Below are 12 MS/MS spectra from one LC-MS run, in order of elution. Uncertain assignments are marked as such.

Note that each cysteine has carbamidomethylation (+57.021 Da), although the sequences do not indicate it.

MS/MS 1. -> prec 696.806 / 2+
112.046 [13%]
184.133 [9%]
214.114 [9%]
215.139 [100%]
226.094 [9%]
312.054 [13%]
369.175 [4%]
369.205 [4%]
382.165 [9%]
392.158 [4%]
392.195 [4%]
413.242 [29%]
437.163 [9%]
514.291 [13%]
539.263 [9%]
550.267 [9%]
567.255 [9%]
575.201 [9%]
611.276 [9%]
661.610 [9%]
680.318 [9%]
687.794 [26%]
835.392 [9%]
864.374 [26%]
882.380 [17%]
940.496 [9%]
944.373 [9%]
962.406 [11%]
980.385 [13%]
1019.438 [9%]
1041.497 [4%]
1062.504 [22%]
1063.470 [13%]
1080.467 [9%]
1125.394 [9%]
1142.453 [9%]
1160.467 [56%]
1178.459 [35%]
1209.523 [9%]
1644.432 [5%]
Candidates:
* SPSPS[+79.9663]GANTTPTPV 0.30
* SPS[+79.9663]PSGANTTPTPV 0.25
* S[+79.9663]PSPSGANTTPTPV 0.15
* SPSPSGANT[+79.9663]TPTPV 0.10
Localization is not certain.
Peaks accounted for under the best match: 215.139 -> y2; 369.175 -> b4; 413.242 -> y4; 514.291 -> y5; 687.794 -> prec-H2O^2; 882.380 -> b10-H3PO4; 980.385 -> b10; 1160.467 -> b12-H2O; 1178.459 -> b12

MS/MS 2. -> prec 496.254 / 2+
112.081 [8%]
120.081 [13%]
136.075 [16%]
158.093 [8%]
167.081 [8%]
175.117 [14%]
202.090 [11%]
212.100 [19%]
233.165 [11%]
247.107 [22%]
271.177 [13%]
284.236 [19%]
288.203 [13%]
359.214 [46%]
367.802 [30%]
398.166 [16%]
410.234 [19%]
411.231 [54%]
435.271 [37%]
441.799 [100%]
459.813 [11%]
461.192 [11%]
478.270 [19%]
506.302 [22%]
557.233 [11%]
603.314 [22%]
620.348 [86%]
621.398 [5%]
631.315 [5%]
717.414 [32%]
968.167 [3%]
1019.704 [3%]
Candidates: no peptide assigned

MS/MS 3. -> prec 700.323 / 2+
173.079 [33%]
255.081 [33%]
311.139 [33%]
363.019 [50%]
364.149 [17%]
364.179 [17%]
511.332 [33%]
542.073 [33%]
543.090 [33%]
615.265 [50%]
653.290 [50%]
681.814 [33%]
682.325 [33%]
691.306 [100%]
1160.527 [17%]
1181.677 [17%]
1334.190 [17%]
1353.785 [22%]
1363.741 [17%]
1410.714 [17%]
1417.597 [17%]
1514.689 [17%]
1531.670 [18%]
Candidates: unassigned

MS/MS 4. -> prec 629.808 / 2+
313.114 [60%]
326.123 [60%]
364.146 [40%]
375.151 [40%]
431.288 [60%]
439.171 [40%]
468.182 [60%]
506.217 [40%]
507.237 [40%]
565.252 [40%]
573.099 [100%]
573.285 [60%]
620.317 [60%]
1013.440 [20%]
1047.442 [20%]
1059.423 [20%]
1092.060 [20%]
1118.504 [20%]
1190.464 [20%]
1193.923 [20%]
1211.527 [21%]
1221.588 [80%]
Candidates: not identified

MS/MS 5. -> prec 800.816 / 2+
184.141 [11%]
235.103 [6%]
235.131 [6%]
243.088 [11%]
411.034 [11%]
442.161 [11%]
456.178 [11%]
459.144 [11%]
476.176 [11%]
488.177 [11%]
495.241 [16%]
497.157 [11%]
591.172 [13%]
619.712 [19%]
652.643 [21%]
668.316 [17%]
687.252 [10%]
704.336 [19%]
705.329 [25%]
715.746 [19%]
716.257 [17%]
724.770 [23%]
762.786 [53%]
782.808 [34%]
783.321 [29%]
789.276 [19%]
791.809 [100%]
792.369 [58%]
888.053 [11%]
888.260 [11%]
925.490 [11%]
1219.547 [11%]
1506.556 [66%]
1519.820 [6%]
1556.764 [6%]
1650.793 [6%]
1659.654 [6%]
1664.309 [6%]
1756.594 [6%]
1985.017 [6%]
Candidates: no peptide assigned

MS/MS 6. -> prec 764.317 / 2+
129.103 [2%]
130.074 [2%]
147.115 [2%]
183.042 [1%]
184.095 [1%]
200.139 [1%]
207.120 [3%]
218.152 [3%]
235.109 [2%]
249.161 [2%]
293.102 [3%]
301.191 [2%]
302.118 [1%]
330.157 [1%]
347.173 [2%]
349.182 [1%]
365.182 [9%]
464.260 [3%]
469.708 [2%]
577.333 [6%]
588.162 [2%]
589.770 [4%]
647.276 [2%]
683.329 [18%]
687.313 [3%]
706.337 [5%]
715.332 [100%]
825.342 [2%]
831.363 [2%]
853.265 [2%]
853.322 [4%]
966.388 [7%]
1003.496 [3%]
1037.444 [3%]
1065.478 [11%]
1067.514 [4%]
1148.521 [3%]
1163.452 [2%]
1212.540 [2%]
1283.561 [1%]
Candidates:
* RSQS[+79.9663]YLM[+15.9949]SNM[+15.9949]AK 0.10
* RSQSYLM[+15.9949]S[+79.9663]NM[+15.9949]AK 0.10
* RS[+79.9663]QSYLM[+15.9949]SNM[+15.9949]AK 0.05
Localization is not certain.
Peaks accounted for under the best match: 129.103 -> y1-H2O; 147.115 -> y1; 200.139 -> y2-H2O; 218.152 -> y2; 347.173 -> y3-H2O; 365.182 -> y3; 715.332 -> prec-H3PO4^2; 1065.478 -> b9-H3PO4; 1163.452 -> b9; 1283.561 -> b11-H3PO4

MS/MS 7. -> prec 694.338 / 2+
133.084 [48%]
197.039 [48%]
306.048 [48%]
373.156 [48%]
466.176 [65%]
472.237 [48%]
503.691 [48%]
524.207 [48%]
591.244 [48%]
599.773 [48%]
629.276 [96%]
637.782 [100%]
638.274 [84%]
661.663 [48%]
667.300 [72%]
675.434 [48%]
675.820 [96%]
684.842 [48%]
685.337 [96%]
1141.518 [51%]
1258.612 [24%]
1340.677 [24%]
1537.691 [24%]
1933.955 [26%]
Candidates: unknown

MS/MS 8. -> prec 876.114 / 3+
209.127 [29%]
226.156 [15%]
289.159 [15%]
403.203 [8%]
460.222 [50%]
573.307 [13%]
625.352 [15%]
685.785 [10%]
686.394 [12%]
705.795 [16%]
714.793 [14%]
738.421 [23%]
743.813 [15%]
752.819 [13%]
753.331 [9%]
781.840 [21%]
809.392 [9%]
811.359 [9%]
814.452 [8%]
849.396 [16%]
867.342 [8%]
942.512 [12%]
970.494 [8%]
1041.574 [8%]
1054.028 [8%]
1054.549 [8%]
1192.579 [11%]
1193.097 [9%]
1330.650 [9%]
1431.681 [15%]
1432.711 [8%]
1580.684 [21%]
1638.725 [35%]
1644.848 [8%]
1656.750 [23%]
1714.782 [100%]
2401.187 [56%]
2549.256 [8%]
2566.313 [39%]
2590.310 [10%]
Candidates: no peptide assigned

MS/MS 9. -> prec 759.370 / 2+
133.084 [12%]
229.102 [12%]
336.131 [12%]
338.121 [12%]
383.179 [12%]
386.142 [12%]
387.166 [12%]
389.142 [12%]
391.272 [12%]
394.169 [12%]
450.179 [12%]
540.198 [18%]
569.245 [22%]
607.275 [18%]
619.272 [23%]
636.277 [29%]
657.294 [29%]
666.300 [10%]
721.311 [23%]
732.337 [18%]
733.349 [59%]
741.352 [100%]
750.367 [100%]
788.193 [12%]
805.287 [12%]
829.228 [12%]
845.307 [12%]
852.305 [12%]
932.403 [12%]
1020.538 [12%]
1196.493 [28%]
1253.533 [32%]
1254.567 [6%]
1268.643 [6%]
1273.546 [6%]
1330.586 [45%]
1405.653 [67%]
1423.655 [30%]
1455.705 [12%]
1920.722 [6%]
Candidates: not identified

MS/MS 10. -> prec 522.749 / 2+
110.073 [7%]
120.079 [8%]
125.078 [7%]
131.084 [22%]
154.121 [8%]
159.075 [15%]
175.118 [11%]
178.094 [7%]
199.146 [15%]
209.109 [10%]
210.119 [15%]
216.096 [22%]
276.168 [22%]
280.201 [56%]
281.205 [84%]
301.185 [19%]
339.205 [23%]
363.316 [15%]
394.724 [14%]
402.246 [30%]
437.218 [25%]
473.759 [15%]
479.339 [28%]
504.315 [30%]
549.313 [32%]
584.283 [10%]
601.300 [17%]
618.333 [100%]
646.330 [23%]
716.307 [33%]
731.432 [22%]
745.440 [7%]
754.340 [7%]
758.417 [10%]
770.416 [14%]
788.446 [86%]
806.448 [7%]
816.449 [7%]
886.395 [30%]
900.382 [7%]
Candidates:
* TNLS[+79.9663]FNLR 0.85
Monoisotopic mass: 1043.4801 Da
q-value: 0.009
Source protein: Acyl carrier protein 1, chloroplastic (ACP1, P11829)
Peaks accounted for: 120.079 -> imm(F); 175.118 -> y1; 216.096 -> b2; 301.185 -> a3; 402.246 -> y3; 473.759 -> prec-H3PO4^2; 549.313 -> y4; 618.333 -> y5-H3PO4; 716.307 -> y5

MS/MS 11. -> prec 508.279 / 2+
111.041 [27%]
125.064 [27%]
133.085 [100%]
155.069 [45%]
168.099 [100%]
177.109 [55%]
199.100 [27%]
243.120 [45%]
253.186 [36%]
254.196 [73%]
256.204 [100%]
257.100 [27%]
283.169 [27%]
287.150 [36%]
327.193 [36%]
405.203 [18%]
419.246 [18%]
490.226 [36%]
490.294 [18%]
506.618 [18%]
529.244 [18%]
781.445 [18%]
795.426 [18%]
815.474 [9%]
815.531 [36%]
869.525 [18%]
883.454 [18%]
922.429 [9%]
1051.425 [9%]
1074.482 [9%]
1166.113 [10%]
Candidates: no peptide assigned

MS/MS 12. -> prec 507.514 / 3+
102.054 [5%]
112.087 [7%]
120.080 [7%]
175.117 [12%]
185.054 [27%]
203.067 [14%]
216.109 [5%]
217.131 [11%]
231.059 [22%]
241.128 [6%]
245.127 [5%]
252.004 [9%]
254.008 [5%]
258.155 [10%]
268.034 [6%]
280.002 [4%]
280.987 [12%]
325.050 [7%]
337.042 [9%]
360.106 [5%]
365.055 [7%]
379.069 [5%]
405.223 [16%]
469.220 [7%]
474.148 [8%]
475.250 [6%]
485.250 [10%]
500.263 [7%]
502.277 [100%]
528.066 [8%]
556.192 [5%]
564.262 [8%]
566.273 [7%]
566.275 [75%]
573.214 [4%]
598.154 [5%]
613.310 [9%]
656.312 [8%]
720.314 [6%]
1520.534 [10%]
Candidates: no reliable match

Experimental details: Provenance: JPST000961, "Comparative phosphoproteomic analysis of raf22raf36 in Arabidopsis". The specimen is from Arabidopsis thaliana. Phosphopeptide-enriched protein digests from Arabidopsis plants analysed by LC-MS/MS on a TripleTOF 5600. For digestion, trypsin was used. Measured on TripleTOF 5600.